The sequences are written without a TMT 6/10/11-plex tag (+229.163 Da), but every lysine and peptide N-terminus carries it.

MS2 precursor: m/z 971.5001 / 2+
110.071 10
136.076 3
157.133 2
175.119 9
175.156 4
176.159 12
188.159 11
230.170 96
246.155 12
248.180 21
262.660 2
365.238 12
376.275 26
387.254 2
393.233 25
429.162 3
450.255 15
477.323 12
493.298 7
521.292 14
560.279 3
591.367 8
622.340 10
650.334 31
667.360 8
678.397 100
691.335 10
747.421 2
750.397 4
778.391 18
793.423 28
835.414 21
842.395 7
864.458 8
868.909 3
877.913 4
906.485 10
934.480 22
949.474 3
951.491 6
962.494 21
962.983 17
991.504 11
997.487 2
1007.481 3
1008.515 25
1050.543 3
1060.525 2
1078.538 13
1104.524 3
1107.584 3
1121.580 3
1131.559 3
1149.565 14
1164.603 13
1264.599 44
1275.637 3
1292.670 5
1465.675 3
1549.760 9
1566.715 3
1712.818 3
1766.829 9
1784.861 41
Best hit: YGAEQGVGSADSNTK
How sure: high
Molecular formula: C76[13C]8H134N20[15N]2O30
Calculated mass: 1940.9845 Da
Error: +0.6 ppm
Intensity explained: 78%
Bond coverage: 14 of 14
Protein match: High molecular weight rhoptry protein 2 (RhopH2, Q8I060)
Residues: 30-44
Precursor neutral mass: 1940.986 Da
Residues whose order the peaks leave open: none
Fragment matches:
ion	m/z
y4	678.397
whole tag	230.170
b11	1264.599
b4	650.334
y5	793.423
y1	376.275
b1	393.233
y8	1008.515
b7	934.480
b6	835.414
parent-H2O 2+	962.494
b5	778.391
parent-NH3 2+	962.983
b2	450.255
b3	521.292
b10	1149.565
y10	1164.603
b9	1078.538
a1	365.238
y2	477.323
b8	991.504
a4	622.340
a7	906.485
y14	1549.760
y6	864.458
y3	591.367
a3	493.298
y7	951.491
y11	1292.670
a5	750.397
a9	1050.543
Imm-Y	136.076
b13	1465.675
a10	1121.580
y9	1107.584
y11-NH3	1275.637
b14	1566.715
b10-H2O	1131.559
b9-H2O	1060.525

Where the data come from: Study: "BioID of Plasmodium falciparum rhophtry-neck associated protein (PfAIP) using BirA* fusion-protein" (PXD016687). Species sampled: Plasmodium falciparum. Experimental condition: material: schizont-infected erythrocytes; genotype: PfAIP-2xFKBP-GFP with mCherry-FRB-BirA* ligase; extract: streptavidin enrichment of biotinylated proteins; method: TMT labelling, nanoLC-MS/MS Q Exactive Plus, positive DDA; mixed samples: rapalog-treated and untreated. Proteins were cut into peptides with trypsin.